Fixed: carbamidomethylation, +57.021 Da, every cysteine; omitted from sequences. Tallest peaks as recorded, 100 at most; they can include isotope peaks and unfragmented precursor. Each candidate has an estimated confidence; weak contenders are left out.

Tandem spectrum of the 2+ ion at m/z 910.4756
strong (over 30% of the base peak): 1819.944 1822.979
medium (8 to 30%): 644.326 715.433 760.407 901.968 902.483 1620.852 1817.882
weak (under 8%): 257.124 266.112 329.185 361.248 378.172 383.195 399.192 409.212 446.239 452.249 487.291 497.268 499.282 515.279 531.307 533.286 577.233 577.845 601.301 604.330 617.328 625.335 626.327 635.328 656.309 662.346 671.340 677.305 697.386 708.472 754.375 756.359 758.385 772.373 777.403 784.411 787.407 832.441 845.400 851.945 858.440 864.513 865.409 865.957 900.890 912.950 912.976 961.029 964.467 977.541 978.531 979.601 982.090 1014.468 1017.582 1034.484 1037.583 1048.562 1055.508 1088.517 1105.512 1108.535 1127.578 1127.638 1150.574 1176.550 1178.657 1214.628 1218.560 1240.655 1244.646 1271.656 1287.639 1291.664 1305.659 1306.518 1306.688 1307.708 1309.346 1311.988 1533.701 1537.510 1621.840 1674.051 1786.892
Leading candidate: AQTK[+86.0368]EQADFAIEALAK
Confidence in the match: 45%
Alternative assignments: AQTK[+86.0368]EQADFALEALAK, probability 45%
The sequence fits with Ile and with Leu.
Measured neutral mass: 1818.937 Da
Assignments under the best match: 497.268 is b4-H2O; 515.279 is b4; 531.307 is y5; 644.326 is b5; 715.433 is y7; 754.375 is b6-H2O; 760.407 is y13++; 772.373 is b6; 865.957 is y15-H2O++; 901.968 is precursor-NH3++; 977.541 is y9; 1048.562 is y10; 1105.512 is b9; 1176.550 is b10; 1287.639 is y12-H2O; 1305.659 is y12; 1620.852 is y14; 1819.944 is precursor

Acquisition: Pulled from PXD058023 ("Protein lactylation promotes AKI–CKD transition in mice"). This sample is of Mus musculus origin. Recorded for this sample: material: kidney. The protease used was trypsin. For these measurements the instrument was timsTOF Pro. Charge deconvolution was applied to those fragments whose charge was readable.